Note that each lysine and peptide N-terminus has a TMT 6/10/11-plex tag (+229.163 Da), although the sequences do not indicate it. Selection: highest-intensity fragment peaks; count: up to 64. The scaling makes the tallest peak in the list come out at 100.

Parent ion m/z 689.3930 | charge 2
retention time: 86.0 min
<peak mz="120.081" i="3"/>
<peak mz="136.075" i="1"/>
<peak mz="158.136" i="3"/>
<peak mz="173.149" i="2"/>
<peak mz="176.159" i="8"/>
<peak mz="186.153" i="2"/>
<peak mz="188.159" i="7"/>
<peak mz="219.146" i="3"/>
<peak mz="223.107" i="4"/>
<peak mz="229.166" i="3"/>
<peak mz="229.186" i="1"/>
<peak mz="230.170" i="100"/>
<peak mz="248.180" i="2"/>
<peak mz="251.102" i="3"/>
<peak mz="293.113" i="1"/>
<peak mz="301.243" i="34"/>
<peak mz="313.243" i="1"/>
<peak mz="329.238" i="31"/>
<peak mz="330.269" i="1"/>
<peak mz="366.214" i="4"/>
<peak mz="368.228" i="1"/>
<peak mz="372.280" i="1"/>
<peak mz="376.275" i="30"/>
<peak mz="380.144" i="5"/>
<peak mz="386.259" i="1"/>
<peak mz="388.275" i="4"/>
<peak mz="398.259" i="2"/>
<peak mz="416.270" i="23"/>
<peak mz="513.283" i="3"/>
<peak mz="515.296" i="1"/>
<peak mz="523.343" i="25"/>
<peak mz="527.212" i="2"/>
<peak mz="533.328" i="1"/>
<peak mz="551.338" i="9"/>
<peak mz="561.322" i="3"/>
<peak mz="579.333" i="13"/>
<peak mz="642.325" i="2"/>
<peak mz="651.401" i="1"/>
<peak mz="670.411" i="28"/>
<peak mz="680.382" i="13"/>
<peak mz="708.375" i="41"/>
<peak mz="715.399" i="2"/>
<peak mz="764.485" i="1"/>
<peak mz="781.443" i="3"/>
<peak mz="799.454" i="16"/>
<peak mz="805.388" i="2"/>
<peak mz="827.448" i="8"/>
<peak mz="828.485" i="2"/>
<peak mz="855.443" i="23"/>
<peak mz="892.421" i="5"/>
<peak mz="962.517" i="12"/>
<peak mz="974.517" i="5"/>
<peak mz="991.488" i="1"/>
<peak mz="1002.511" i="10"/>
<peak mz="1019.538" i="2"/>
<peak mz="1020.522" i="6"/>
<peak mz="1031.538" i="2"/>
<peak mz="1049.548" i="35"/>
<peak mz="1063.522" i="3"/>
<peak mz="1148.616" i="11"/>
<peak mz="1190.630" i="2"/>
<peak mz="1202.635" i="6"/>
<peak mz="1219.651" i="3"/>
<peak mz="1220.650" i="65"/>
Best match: VSYEFFK
Match confidence: very high, 99%
Precursor error: -2.3 ppm
Source protein: ACP53C14B (Acp53C14b, Q6GUS0)
Protein positions: 85-91
Stretches of unproven order: none
Fragment annotation: {"230.17": "cleaved tag", "708.38": "b4", "1049.55": "y6", "301.24": "a1", "329.24": "b1", "376.28": "y1", "670.41": "y3", "523.34": "y2", "855.44": "b5", "416.27": "b2", "799.45": "y4", "680.38": "parent-H2O^2", "579.33": "b3", "962.52": "y5", "1002.51": "b6", "551.34": "a3", "827.45": "a5", "974.52": "a6", "380.14": "internal SYE", "388.28": "a2", "223.11": "internal SY-CO", "251.10": "internal SY", "561.32": "b3-H2O", "781.44": "y4-H2O", "120.08": "Imm-F", "398.26": "b2-H2O", "527.21": "internal SYEF", "1031.54": "y6-H2O", "293.11": "internal YE", "136.08": "Imm-Y"}

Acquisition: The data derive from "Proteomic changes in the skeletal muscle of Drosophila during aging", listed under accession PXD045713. Sample organism: Drosophila melanogaster. Sample details: run type: fraction series; strain: w1118; material: thorax (skeletal muscle), male; mixed conditions: age 1 week and 8 weeks; fraction: 4. Digestion protease: trypsin. The instrument in this experiment was Orbitrap Fusion; ions were fragmented by HCD.